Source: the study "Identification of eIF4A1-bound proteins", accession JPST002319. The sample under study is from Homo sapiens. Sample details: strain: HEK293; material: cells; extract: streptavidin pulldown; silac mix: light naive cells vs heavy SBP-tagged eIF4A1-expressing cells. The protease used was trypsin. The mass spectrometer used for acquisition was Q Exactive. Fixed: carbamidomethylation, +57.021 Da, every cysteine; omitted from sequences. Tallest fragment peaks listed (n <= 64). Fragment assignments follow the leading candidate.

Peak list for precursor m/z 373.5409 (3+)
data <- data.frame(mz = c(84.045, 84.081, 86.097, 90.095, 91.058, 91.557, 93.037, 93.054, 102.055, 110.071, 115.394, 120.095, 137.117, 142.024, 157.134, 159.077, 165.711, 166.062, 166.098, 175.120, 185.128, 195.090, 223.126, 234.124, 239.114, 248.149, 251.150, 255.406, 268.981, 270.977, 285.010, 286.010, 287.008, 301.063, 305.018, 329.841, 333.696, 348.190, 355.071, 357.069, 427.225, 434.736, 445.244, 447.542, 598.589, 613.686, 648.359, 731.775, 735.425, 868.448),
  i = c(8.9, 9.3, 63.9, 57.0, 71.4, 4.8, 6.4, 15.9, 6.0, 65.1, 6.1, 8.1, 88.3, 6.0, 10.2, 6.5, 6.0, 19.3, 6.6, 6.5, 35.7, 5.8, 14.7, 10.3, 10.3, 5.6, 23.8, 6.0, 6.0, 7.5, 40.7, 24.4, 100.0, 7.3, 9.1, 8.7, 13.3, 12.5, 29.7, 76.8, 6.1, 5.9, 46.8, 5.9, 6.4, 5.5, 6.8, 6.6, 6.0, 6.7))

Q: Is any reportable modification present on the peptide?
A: Yes, this peptide carries a heavy SILAC label on K6 and a heavy SILAC label on R9.

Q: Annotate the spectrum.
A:
- 84.045: imm. E-H2O
- 86.097: imm. L/I
- 102.055: imm. E
- 110.071: imm. H
- 185.128: y1
- 223.126: y3++
- 251.150: b2
- 348.190: y2
- 434.736: y7++
- 445.244: y3

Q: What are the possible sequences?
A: IHTGEK[Label:13C(6)15N(2)]PYR[Label:13C(6)15N(4)]
Probability correct: 0.95

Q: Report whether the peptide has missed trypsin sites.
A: No, none.

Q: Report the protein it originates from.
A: Zinc finger protein 611 (ZNF611, Q8N823), residues 391 to 399; number of other genes with the same peptide: 32.

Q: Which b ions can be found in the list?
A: b2.